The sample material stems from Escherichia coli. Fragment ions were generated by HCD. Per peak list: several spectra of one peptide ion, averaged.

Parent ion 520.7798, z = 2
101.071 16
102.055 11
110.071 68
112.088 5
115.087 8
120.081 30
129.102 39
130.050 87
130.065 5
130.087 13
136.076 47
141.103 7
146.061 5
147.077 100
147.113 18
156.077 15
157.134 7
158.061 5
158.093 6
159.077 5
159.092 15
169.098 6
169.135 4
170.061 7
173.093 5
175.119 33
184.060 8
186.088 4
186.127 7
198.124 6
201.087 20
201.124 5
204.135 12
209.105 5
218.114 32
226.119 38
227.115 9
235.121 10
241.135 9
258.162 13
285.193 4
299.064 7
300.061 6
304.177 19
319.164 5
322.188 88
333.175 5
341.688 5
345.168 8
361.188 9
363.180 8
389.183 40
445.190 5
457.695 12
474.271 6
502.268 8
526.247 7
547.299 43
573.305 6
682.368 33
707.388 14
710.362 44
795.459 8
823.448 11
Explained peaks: 147.077 y1 +Q, 218.114 y2 +A, 322.188 b3 +AIH, 547.299 b5 +PQ, 710.362 b6 +Y, 823.448 b7 +L, 130.050 y1-NH3, 201.087 y2-NH3, 304.177 b3-H2O, 157.134 a2, 682.368 a6, 795.459 a7, 198.124 int. PQ-CO, 226.119 int. PQ, 235.121 int. HP, 363.180 int. HPQ, 389.183 int. PQY, 502.268 int. PQYL, 526.247 int. HPQY, 573.305 int. PQYLA, 101.071 immonium Q, 110.071 immonium H, 136.076 immonium Y
Call: AIHPQYLAQ
Estimated confidence: secure, 99%
Close rivals: none close
Mods: none
Molecular formula: C48H73N13O13
Intensity explained: 65%
Organism: Escherichia coli